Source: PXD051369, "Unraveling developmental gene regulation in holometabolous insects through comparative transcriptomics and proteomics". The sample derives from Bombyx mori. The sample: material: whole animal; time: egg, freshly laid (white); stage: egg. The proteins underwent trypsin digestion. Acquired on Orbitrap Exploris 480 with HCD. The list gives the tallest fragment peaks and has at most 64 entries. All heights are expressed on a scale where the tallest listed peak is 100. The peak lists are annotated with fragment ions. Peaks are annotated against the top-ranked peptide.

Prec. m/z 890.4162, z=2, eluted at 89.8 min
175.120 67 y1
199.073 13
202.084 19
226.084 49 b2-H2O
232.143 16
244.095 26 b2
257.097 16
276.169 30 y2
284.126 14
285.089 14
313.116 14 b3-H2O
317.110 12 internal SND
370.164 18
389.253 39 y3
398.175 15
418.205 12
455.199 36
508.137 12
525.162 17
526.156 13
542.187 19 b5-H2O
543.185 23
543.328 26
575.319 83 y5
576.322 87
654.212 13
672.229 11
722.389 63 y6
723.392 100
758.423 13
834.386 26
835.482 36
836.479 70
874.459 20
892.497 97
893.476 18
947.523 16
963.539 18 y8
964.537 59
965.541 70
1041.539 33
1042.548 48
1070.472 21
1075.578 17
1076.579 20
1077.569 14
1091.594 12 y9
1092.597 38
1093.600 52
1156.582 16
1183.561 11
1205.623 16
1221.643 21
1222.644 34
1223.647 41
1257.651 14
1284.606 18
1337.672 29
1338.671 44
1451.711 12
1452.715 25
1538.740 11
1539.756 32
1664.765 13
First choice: ENSNDEQQLFGELTR 99%
Molecular formula: C73H114N22O30
Bonds covered: 8 of 14
Neutral mass: 1778.818 Da
Residues whose order the peaks leave open: E1-N2, S3-E6, Q8-L9, G11-E12